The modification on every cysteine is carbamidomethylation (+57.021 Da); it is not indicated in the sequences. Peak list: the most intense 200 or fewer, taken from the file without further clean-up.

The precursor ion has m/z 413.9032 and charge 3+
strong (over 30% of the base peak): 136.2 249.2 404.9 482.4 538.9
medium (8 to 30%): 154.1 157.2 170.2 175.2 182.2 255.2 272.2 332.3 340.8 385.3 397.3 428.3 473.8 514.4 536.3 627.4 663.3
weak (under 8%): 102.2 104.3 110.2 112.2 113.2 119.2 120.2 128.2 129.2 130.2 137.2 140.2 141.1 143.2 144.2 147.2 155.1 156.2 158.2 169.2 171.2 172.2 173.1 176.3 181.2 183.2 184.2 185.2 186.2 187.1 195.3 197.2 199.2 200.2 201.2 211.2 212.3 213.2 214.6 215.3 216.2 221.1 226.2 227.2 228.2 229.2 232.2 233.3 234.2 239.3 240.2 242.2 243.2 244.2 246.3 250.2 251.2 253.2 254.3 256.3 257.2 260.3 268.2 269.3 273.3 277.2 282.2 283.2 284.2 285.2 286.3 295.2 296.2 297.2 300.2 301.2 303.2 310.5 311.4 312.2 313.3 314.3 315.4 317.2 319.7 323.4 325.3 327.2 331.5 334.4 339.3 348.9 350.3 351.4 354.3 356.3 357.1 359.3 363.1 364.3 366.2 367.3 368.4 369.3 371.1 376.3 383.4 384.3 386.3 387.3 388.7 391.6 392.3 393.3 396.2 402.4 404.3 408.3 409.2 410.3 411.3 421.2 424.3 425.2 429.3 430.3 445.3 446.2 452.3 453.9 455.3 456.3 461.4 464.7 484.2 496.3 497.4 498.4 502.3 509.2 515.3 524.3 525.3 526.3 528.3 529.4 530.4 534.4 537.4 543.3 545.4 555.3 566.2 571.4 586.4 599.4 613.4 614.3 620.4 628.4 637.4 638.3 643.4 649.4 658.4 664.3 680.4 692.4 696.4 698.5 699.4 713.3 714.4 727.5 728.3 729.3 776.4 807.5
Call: YLGLIHDRPR (prob. 99%)
Mods: none
Formula: C56H90N18O14
Calculated mass: 1238.6884 Da
Cleavages seen: 8 of 9
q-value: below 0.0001
Species: Salmonella phage
Precursor neutral mass: 1238.688 Da
Residues whose order the peaks leave open: G3-L4
Ions assigned: y8 2+ (482.4); imm Y (136.2); a2 (249.2); y9 2+ (538.9); y2 (272.2); y3 (428.3); y1 (175.2); y2-NH3 (255.2); y6 2+ (397.3); y5 2+ (340.8); y1-H2O (157.2); y5-NH3 (663.3); y4 (543.3); b2 (277.2); y5-NH3 M+1 (664.3)

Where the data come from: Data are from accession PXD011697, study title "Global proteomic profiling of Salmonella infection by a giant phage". Sample species: Salmonella phage SPN3US. Sample conditions: material: cells; medium: M9CA medium with glucose. For digestion, trypsin was used. Mass spectrometer used: Orbitrap Fusion Lumos. Low-resolution MS/MS; allow 0.5 m/z on fragment masses.